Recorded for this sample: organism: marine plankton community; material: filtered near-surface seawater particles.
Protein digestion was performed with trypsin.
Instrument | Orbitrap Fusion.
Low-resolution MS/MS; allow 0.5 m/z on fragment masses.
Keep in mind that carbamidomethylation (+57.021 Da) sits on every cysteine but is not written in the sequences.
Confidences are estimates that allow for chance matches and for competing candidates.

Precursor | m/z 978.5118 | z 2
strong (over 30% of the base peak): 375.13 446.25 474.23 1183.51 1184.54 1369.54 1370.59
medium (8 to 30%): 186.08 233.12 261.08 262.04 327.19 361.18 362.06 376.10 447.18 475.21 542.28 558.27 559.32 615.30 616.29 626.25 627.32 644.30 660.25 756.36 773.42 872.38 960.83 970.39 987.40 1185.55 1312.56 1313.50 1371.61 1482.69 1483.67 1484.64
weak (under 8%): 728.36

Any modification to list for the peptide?
Modifications to report: none.

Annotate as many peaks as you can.
y5 (558.27) | y6 (615.30) | y8 (872.38) | y9 (987.40) | y11 (1183.51) | y12 (1312.56) | y13 (1369.54) | y14 (1482.69) | b2 (261.08) | b3 (375.13) | b4 (474.23) | b6 (644.30) | b7 (773.42) | b6-H2O (626.25) | b6-NH3 (627.32) | b7-NH3 (756.36) | a2 (233.12) | a4 (446.25) | a5 (559.32) | b3+i (376.10) | b4+i (475.21) | y11+i (1184.54) | y12+i (1313.50) | y13+i (1370.59) | y14+i (1483.67)

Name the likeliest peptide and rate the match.
IFNVLGEPVDEQGPVNTK (prob. 99%)

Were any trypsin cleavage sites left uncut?
Zero.